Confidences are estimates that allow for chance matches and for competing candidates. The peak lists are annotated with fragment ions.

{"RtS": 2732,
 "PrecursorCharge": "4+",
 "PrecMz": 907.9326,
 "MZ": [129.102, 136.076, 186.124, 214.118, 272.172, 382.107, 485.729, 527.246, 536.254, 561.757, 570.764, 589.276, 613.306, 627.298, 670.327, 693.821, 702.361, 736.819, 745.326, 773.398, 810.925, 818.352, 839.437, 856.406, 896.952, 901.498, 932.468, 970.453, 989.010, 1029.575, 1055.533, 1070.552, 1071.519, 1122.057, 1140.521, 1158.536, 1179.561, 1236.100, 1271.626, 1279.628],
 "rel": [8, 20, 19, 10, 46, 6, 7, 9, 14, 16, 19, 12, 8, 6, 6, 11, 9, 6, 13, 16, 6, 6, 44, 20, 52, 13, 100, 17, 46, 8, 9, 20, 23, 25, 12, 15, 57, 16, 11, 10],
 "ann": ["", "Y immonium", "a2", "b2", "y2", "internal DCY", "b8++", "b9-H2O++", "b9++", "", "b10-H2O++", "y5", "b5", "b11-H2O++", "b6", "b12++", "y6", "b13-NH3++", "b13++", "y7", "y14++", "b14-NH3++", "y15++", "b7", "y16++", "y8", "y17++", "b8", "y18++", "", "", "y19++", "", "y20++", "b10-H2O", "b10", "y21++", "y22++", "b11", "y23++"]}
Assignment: NVNREGWNTSIDCYLADGGYEELKKALGMEPR [0.99]
Molecular formula: C156H242N44O52S2 | Calculated monoisotopic mass: 3627.7086 Da | Cleavages seen: 20 of 31 | Protein match: NADH dehydrogenase (Quinone) (Amuc_1612, B2ULY8) | Position in protein: 22-53

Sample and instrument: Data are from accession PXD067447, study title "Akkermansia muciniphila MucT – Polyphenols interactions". The material is from Akkermansia muciniphila ATCC BAA-835. Conditions of this sample: strain: MucT (ATCC BAA-835); material: cells; medium: basal medium; treatment: vehicle control; time: 12 h. The digesting enzyme was trypsin. Fragmentation by HCD; spectra measured on Orbitrap Exploris 480.